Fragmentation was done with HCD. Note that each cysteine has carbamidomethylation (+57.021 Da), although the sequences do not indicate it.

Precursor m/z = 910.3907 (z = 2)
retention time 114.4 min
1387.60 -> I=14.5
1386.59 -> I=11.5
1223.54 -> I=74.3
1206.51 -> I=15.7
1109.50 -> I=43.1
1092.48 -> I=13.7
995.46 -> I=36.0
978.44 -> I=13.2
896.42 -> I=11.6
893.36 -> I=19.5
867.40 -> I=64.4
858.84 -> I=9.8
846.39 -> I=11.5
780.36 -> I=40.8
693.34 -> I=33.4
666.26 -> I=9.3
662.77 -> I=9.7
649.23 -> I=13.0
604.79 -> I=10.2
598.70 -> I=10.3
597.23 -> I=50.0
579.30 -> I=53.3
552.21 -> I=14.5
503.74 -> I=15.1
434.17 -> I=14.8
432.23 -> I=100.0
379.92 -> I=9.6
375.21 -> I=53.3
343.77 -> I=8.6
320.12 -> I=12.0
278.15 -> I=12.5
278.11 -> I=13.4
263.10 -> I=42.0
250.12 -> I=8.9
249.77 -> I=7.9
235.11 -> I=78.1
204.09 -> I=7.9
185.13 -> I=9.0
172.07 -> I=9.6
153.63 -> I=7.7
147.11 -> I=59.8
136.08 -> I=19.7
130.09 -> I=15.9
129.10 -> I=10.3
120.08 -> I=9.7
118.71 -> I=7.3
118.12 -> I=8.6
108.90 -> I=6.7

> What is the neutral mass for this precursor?
The value is 1818.767 Da, the product of (m/z − 1.00728) and 2.

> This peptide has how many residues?
Residues: 16.

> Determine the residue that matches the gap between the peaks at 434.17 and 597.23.
Measured gap 163.06 versus residue mass 163.06: a match to tyrosine (Y).

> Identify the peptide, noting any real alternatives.
DFGNYNNQSSNFGPMK 0.99

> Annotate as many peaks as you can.
120.08 (immonium F) | 129.10 (y1-H2O) | 130.09 (y1-NH3) | 136.08 (immonium Y) | 147.11 (y1) | 172.07 (internal-GN) | 235.11 (a2) | 250.12 (internal-NY-CO) | 263.10 (b2) | 278.11 (internal-NY) | 278.15 (y2) | 320.12 (b3) | 375.21 (y3) | 432.23 (y4) | 434.17 (b4) | 579.30 (y5) | 597.23 (b5) | 693.34 (y6) | 780.36 (y7) | 867.40 (y8) | 978.44 (y9-NH3) | 995.46 (y9) | 1092.48 (y10-NH3) | 1109.50 (y10) | 1206.51 (y11-NH3) | 1223.54 (y11) | 1386.59 (y12) | 1387.60 (y12+i)

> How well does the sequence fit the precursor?
By calculation the m/z is 910.3889, which means an error of +2.0 ppm.

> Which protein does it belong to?
Heterogeneous nuclear ribonucleoprotein A1 (HNRNPA1, P09651), residues 314 to 329; it is shared, with other genes numbering 2.